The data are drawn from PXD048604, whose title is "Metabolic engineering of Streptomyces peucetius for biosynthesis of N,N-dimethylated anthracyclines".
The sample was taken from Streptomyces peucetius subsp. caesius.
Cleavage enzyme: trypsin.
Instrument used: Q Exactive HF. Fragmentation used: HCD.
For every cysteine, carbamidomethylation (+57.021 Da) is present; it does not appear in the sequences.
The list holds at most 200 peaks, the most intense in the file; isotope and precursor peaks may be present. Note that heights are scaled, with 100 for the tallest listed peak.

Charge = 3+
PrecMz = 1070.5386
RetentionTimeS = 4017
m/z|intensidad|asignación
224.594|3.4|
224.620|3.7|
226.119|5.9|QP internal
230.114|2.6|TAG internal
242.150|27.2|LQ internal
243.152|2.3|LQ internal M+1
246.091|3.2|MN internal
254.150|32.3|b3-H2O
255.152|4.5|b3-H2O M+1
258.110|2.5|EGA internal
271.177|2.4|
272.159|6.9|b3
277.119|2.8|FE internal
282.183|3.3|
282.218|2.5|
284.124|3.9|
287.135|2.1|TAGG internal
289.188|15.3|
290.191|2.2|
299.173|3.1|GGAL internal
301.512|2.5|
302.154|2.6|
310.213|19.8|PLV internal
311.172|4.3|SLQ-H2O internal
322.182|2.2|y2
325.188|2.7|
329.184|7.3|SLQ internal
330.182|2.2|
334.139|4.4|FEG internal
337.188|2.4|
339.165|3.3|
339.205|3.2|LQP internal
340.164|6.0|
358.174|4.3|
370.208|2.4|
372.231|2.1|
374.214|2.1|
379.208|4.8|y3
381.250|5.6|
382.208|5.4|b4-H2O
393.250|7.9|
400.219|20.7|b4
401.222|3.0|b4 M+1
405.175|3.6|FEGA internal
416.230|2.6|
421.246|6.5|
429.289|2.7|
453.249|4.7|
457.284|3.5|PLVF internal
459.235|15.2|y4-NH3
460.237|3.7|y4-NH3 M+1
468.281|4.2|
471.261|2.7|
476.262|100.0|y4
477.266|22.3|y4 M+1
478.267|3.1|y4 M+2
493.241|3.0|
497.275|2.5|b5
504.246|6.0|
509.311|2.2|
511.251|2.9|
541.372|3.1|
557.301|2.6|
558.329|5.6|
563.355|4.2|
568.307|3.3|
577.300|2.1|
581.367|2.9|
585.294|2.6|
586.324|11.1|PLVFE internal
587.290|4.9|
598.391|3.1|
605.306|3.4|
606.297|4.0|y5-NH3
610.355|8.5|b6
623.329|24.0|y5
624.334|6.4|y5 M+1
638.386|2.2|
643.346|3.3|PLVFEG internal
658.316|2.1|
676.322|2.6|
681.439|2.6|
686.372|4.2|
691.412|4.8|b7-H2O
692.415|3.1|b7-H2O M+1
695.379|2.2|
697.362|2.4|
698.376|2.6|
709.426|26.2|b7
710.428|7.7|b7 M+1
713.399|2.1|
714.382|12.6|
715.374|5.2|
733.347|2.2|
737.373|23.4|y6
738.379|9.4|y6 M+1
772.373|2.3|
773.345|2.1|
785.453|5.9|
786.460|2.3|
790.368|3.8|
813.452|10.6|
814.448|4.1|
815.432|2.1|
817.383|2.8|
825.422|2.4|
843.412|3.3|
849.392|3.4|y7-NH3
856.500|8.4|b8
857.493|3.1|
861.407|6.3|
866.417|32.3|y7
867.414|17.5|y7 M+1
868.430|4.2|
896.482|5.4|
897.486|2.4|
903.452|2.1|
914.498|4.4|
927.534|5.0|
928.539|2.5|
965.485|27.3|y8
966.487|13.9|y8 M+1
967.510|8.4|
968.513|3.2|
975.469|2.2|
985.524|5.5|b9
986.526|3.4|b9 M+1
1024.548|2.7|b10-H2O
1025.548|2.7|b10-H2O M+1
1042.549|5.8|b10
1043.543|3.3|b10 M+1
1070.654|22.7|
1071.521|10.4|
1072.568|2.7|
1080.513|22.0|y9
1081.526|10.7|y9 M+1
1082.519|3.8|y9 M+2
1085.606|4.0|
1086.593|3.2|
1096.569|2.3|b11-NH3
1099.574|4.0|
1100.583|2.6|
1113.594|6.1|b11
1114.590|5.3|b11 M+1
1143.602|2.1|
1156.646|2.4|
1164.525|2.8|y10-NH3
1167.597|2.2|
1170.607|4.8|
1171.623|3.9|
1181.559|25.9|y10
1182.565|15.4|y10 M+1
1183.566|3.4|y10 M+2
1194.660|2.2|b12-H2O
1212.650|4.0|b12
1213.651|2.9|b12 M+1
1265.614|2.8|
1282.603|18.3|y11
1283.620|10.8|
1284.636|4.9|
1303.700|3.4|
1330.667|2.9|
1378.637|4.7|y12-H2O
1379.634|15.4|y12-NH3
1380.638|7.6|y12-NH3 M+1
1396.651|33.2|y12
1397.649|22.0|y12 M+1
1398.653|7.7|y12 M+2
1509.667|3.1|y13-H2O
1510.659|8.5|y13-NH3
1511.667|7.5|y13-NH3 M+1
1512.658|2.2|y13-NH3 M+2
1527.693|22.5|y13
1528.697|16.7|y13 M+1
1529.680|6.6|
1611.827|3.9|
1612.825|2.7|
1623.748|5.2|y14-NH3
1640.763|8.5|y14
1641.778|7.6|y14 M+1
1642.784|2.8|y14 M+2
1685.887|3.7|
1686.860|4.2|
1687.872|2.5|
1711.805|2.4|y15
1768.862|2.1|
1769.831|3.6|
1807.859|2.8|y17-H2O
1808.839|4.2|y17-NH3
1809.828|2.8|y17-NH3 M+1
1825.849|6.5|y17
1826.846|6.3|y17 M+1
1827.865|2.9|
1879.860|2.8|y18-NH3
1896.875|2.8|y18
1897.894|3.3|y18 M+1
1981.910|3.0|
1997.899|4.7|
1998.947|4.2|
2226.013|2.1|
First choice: ASLQPLVFEGAVTAGGALMNTTDVENFPGFR - confident
Monoisotopic mass: 3208.5863 Da; Protein: Thioredoxin reductase (trxB, A0ABY6I8M1); Species: Streptomyces peucetius; Order not fixed by the main ion series: A1-L3, F30-R31